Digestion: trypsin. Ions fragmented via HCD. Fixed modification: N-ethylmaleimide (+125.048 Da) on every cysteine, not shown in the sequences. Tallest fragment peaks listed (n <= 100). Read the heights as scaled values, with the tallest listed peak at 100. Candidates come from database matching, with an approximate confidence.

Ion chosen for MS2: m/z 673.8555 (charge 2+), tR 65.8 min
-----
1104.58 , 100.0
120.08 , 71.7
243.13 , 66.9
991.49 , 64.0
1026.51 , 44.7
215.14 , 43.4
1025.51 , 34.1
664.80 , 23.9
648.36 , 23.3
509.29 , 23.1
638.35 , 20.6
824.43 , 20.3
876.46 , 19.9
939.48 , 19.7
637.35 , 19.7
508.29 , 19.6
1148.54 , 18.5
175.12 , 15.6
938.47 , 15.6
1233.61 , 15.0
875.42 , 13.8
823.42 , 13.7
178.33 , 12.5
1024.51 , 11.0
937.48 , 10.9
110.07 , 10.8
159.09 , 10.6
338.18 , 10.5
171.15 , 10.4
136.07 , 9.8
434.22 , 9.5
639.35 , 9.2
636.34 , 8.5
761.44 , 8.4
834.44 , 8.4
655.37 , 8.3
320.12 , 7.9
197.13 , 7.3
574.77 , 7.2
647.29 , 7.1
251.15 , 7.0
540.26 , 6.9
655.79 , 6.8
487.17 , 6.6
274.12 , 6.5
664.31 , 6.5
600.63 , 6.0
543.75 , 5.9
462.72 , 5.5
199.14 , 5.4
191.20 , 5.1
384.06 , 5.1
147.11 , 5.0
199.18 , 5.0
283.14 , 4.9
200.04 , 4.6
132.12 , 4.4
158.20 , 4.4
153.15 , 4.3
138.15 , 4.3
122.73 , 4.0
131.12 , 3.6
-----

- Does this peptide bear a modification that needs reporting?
  No modification to report.

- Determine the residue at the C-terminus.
  Lysine, written K.

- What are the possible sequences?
  LEIDDLTIESAK
Estimated probability: 99%
Runners-up: n/a

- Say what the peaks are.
  147.11 y1, 434.22 y4, 648.36 y6, 761.44 y7, 876.46 y8, 991.49 y9, 1104.58 y10, 1233.61 y11, 243.13 b2, 1024.51 b9-H2O, 215.14 a2

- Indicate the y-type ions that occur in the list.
  y1, y4, y6, y7, y8, y9, y10 and y11.

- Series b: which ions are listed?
  b2.